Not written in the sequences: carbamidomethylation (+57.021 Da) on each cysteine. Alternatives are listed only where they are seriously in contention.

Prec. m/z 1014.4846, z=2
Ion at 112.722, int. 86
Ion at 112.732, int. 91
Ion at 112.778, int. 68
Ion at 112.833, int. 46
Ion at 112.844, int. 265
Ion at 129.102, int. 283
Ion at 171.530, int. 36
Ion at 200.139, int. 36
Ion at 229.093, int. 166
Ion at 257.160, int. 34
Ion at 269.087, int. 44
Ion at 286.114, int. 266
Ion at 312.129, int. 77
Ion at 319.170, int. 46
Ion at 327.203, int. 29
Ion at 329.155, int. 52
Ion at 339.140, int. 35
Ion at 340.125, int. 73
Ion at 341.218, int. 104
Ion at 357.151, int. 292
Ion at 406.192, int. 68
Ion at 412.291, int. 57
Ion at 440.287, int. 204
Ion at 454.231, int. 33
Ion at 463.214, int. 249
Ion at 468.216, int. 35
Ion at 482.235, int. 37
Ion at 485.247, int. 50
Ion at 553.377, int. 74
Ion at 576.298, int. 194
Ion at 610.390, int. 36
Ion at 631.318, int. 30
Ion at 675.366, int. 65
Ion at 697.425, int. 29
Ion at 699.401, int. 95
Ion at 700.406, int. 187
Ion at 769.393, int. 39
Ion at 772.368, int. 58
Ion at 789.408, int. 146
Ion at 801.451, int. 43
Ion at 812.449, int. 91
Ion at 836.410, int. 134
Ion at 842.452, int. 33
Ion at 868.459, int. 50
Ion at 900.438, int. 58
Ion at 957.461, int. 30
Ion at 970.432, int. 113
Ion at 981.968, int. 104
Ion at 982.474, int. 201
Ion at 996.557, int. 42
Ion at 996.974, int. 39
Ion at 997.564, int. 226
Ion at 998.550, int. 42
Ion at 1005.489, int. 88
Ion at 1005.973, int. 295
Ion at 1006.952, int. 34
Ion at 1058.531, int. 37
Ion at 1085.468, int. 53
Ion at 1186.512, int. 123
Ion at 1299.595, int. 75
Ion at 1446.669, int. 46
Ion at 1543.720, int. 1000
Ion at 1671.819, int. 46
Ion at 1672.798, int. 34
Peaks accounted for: 319.170 (y3 +SGR); 482.235 (y4 +Y); 970.432 (y8); 1085.468 (y9 +D); 1186.512 (y10 +T); 1299.595 (y11 +L); 1446.669 (y12 +F); 1543.720 (y13 +P); 772.368 (y13++); 1671.819 (y14 +K); 836.410 (y14++); 900.438 (y16++ +GA); 957.461 (y17++ +N); 229.093 (b2 +NN); 286.114 (b3 +G); 357.151 (b4 +A); 485.247 (b5 +K); 842.452 (b8 +PFL); 1058.531 (b10 +TD); 269.087 (b3-NH3); 339.140 (b4-H2O); 340.125 (b4-NH3); 468.216 (b5-NH3); 329.155 (a4); 1005.973 (prec-NH3++); 200.139 (AK internal); 257.160 (GAK internal)
Best hit: NNGAKPFLTDCNTLYSGR (0.99)
PTMs: only the fixed ones
Formula: C86H134N26O29S
Calculated mass: 2026.9531 Da
Precursor error: +0.8 ppm
Explained intensity: 48%
Bond coverage: 12 of 17
Precursor neutral mass: 2026.955 Da

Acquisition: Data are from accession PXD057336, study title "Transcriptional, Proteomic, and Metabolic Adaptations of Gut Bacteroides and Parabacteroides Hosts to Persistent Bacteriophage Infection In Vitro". Protein digestion was performed with trypsin. These are HCD spectra acquired on Orbitrap Exploris 480.